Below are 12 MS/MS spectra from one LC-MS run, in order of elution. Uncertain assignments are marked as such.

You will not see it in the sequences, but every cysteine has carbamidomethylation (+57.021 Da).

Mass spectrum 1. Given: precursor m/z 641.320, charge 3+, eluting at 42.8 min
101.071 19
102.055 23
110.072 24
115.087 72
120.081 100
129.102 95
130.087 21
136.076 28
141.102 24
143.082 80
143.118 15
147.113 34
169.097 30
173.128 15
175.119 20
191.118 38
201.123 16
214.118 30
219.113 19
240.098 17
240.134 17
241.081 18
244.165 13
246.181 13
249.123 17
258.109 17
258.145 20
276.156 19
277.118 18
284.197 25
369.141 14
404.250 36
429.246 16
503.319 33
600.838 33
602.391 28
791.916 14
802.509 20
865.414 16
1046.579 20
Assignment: AAAFEEQEN(deam)ETVVVKEK
P(correct): 90%
Could also be: AAAFEEQ(deam)ENETVVVKEK - 5%
Same sequence; the site is what is uncertain.
Assignments for the leading candidate: 101.071 is imm(Q), 102.055 is imm(E), 115.087 is a_2, 120.081 is imm(F), 129.102 is y_1-H2O, 130.087 is y_1-NH3, 143.082 is b_2, 147.113 is y_1, 173.128 is int(TV-CO), 191.118 is int(AF-CO), 201.123 is int(TV), 214.118 is b_3, 219.113 is int(AF), 240.098 is int(EQ-H2O), 249.123 is int(FE-CO), 258.109 is int(EQ), 258.145 is y_2-H2O, 276.156 is y_2, 277.118 is int(FE), 404.250 is y_3, 503.319 is y_4, 602.391 is y_5, 802.509 is y_7, 1046.579 is y_9

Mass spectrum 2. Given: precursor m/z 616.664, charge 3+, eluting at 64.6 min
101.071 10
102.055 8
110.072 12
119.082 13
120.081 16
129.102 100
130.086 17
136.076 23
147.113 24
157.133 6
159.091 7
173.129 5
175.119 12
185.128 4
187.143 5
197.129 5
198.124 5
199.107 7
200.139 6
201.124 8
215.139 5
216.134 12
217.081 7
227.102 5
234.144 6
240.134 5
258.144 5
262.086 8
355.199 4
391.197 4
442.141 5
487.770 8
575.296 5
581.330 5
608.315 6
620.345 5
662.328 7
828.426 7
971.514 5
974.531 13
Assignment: SKTDTLDLPEKTSWVK
P(correct): 90%
Assignments: 102.055 is imm(E), 129.102 is y_1-H2O, 130.086 is y_1-NH3, 147.113 is y_1, 159.091 is imm(W), 198.124 is b_2-H2O, 199.107 is b_2-NH3, 216.134 is b_2, 355.199 is int(PEK), 487.770 is y_8(2+), 620.345 is y_5, 971.514 is b_9, 974.531 is y_8

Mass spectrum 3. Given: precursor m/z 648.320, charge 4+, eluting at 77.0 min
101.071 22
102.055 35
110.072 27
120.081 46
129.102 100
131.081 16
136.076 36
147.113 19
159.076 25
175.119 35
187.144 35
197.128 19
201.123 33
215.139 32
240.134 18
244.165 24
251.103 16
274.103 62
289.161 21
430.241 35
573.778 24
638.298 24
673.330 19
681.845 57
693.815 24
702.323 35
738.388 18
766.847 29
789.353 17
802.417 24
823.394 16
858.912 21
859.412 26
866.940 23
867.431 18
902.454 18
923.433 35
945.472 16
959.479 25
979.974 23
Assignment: ITCEKIEALEQENSELERENR
P(correct): 90%
Assignments: 101.071 is imm(Q), 102.055 is imm(E), 175.119 is y_1, 187.144 is a_2, 197.128 is b_2-H2O, 215.139 is b_2, 289.161 is y_2, 573.778 is y_9(2+), 638.298 is y_10(2+), 693.815 is y_11-NH3(2+), 702.323 is y_11(2+), 766.847 is y_12(2+), 823.394 is b_14(2+), 858.912 is y_14(2+), 859.412 is y_14(2+) M+1, 923.433 is y_15(2+), 945.472 is b_8, 979.974 is y_16(2+)

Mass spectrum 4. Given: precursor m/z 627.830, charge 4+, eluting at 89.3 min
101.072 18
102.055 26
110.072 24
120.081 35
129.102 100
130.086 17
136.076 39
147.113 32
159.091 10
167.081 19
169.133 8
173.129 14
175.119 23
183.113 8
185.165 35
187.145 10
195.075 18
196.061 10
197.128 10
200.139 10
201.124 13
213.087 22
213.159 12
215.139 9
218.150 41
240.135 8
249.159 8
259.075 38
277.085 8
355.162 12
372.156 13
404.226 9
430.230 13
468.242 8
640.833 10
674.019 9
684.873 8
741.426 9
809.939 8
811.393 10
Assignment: EM(ox)LVDGQTHLVLIREEAGAPDAK
P(correct): 90%
Assignments: 101.072 is imm(Q), 102.055 is a_1, 110.072 is imm(H), 129.102 is y_1-H2O, 130.086 is y_1-NH3, 147.113 is y_1, 200.139 is y_2-H2O, 201.124 is y_2-NH3, 213.087 is b_2-CH4SO, 218.150 is y_2, 259.075 is b_2-H2O, 277.085 is b_2, 355.162 is int(APDA), 372.156 is b_3-H2O, 430.230 is y_4, 674.019 is y_19(3+), 684.873 is y_13(2+), 741.426 is y_14(2+)

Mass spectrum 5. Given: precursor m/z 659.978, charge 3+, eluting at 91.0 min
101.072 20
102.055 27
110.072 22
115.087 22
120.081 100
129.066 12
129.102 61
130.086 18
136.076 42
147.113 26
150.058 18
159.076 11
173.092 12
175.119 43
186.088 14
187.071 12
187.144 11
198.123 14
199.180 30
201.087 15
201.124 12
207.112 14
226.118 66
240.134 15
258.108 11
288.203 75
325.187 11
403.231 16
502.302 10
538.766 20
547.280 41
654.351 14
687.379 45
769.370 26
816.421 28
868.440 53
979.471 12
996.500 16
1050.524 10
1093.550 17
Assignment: EAVGGQEAGESFEGQVDLR
P(correct): 90%
Assignments: 101.072 is imm(Q), 102.055 is a_1, 120.081 is imm(F), 173.092 is a_2, 175.119 is y_1, 201.087 is b_2, 258.108 is int(EAG), 288.203 is y_2, 403.231 is y_3, 502.302 is y_4, 687.379 is y_6, 816.421 is y_7, 1050.524 is y_9

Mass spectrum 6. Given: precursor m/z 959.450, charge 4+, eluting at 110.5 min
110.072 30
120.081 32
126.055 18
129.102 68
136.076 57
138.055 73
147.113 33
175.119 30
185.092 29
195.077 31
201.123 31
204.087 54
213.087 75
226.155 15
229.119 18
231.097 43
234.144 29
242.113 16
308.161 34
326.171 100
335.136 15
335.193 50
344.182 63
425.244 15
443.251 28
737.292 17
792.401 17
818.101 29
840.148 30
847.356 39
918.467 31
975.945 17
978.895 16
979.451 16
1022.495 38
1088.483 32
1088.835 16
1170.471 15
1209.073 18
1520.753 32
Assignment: ETLVEPGSFSQQN(deam)GEHPKPALDTGYETEQDTITSK
P(correct): 70%
Could also be: ETLVEPGSFSQ(deam)QNGEHPKPALDTGYETEQDTITSK - 10%; ETLVEPGSFSQQ(deam)NGEHPKPALDTGYETEQDTITSK - 5%
Same sequence; the site is what is uncertain.
Assignments for the leading candidate: 110.072 is imm(H), 120.081 is imm(F), 129.102 is y_1-H2O, 136.076 is imm(Y), 147.113 is y_1, 201.123 is int(VE-CO), 213.087 is b_2-H2O, 226.155 is int(PK), 229.119 is int(VE), 231.097 is b_2, 234.144 is y_2, 242.113 is int(PGS), 326.171 is b_3-H2O, 335.193 is y_3, 344.182 is b_3, 425.244 is b_4-H2O, 443.251 is b_4, 792.401 is y_7, 1022.495 is y_9, 1088.483 is y_30(3+), 1209.073 is y_22(2+)

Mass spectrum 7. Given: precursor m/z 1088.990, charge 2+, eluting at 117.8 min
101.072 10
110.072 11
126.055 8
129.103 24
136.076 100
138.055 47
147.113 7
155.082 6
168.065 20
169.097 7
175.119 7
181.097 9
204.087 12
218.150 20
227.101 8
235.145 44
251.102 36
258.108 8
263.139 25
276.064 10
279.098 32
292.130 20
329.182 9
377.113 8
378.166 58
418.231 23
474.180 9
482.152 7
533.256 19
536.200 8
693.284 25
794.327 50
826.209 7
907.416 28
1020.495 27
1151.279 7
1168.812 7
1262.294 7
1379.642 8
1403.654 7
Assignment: VYDYQEDGSVLLTCDAEAK picked at isotope +1
P(correct): 85%
Assignments: 101.072 is imm(Q), 129.103 is y_1-H2O, 136.076 is imm(Y), 147.113 is y_1, 218.150 is y_2, 235.145 is a_2, 251.102 is int(YD-CO), 258.108 is int(QE), 263.139 is b_2, 276.064 is int(CD), 279.098 is int(YD), 292.130 is int(YQ), 329.182 is y_3-H2O, 377.113 is int(TCD), 378.166 is b_3, 418.231 is y_4, 533.256 is y_5, 536.200 is int(DYQE), 693.284 is y_6, 794.327 is y_7, 907.416 is y_8, 1020.495 is y_9

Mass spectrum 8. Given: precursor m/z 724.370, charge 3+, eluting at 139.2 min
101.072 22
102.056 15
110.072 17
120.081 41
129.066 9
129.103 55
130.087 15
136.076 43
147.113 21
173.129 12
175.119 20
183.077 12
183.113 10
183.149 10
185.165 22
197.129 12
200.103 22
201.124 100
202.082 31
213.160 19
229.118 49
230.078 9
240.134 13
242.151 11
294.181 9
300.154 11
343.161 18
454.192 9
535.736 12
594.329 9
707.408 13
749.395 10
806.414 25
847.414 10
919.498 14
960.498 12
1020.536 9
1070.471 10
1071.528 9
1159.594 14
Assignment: DLAQINDLQAQLEEANKEK picked at isotope +1
P(correct): 70%
Could also be: DLAQIN(deam)DLQAQLEEANKEK - 10%
The 1 Da shift has two readings: isotope or deamidation.
Assignments for the leading candidate: 101.072 is imm(Q), 102.056 is imm(E), 129.103 is y_1-H2O, 130.087 is y_1-NH3, 147.113 is y_1, 201.124 is a_2, 229.118 is b_2, 300.154 is b_3, 343.161 is int(IND), 847.414 is y_7, 960.498 is y_8, 1071.528 is y_9-NH3, 1159.594 is y_10

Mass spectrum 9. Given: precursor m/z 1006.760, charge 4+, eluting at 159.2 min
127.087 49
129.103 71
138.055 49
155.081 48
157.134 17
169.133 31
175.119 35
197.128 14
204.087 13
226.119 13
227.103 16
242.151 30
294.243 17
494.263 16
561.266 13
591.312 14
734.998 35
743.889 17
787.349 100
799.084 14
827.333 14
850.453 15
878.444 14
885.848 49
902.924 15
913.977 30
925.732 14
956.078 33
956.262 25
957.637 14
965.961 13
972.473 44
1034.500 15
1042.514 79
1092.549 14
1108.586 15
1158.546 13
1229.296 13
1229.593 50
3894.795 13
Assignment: LAGPPGPELPVAGEKN(deam)EALVPVNSSLQEAWGKPEEEQR
P(correct): 45%
Could also be: LAGPPGPELPVAGEKNEALVPVNSSLQEAWGKPEEEQR picked at isotope +1 - 5%
The 1 Da shift has two readings: isotope or deamidation.
Assignments for the leading candidate: 157.134 is a_2, 175.119 is y_1, 226.119 is int(AGP), 242.151 is b_3, 494.263 is int(PGPEL), 561.266 is y_4, 591.312 is int(PPGPEL), 787.349 is y_6, 972.473 is y_8, 1042.514 is y_18(2+), 1158.546 is y_9, 1229.296 is y_34(3+), 1229.593 is y_10

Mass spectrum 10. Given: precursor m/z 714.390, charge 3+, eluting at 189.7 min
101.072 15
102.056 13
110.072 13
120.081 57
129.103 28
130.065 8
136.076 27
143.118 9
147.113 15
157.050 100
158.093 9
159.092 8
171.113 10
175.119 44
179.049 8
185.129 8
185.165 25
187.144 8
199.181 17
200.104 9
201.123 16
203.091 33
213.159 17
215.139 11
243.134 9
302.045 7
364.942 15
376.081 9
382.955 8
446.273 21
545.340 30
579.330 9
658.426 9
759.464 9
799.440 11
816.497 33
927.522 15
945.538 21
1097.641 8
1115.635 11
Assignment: VLEEQAQNLGLEGTLVSLAR picked at isotope +1
P(correct): 55%
Could also be: VLEEQAQN(deam)LGLEGTLVSLAR - 15%; VLEEQAQ(deam)NLGLEGTLVSLAR - 10%; VLEEQ(deam)AQNLGLEGTLVSLAR - 10%
Assignments for the leading candidate: 101.072 is imm(Q), 102.056 is imm(E), 158.093 is y_1-NH3, 175.119 is y_1, 185.165 is a_2, 213.159 is b_2, 446.273 is y_4, 545.340 is y_5, 658.426 is y_6, 816.497 is y_8, 927.522 is y_9-H2O, 945.538 is y_9, 1097.641 is y_11-H2O, 1115.635 is y_11

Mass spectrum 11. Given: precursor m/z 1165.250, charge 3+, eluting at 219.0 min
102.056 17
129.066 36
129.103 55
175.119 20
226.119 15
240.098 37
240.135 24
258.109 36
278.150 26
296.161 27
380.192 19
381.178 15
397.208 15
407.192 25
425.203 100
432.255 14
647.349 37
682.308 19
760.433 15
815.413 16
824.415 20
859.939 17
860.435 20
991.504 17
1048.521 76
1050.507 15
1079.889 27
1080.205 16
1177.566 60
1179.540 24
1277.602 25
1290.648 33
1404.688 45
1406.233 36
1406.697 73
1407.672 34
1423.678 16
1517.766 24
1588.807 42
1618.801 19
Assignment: EQPPTEPGPQSASEVEKIALNLEGCALSQGSLR picked at isotope +1
P(correct): 90%
Assignments: 102.056 is a_1, 175.119 is y_1, 226.119 is int(QP), 240.098 is b_2-H2O, 258.109 is b_2, 278.150 is int(PPT-H2O), 296.161 is int(PPT), 380.192 is int(PGPQ), 381.178 is int(EPGP), 425.203 is int(PPTE), 432.255 is y_4, 647.349 is y_6, 682.308 is b_6, 760.433 is y_7, 991.504 is y_9, 1048.521 is y_10, 1177.566 is y_11, 1290.648 is y_12, 1404.688 is y_13, 1406.233 is y_27(2+), 1423.678 is b_27(2+), 1517.766 is y_14, 1588.807 is y_15

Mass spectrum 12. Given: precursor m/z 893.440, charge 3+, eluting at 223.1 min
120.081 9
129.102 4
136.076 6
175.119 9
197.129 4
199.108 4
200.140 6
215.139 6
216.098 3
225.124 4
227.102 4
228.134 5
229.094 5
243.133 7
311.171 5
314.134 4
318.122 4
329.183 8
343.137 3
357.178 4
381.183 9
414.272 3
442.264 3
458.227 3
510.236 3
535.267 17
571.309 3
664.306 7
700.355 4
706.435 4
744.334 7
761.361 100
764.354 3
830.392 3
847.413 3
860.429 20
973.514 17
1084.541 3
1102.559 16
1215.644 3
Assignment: LTNLEEFMAANNNLELVPESLCR picked at isotope +1
P(correct): 90%
Assignments: 120.081 is imm(F), 175.119 is y_1, 197.129 is b_2-H2O, 199.108 is int(PE-CO), 200.140 is int(NL-CO), 215.139 is b_2, 216.098 is int(TN), 225.124 is int(LE-H2O), 227.102 is int(PE), 228.134 is int(NL), 229.094 is int(NN), 243.133 is int(LE), 311.171 is b_3-H2O, 314.134 is int(PES), 318.122 is y_2-NH3, 329.183 is b_3, 343.137 is int(NNN), 357.178 is int(NLE), 381.183 is y_6(2+), 414.272 is a_4, 442.264 is b_4, 458.227 is int(TNLE), 535.267 is y_4, 571.309 is b_5, 664.306 is y_5, 700.355 is b_6, 744.334 is y_6-NH3, 761.361 is y_6, 830.392 is b_7-NH3, 847.413 is b_7, 860.429 is y_7, 973.514 is y_8, 1084.541 is y_9-H2O, 1102.559 is y_9, 1215.644 is y_10

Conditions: The material is from Homo sapiens. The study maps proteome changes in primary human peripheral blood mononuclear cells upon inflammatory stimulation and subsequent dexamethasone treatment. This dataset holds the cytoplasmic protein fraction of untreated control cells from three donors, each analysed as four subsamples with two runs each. Recorded for this sample: material: peripheral blood mononuclear cells; treatment: untreated control; extract: cytoplasmic proteins; method: LC-MS/MS, Q Exactive. Enzyme used for proteolysis: trypsin. MS/MS fragmentation: HCD.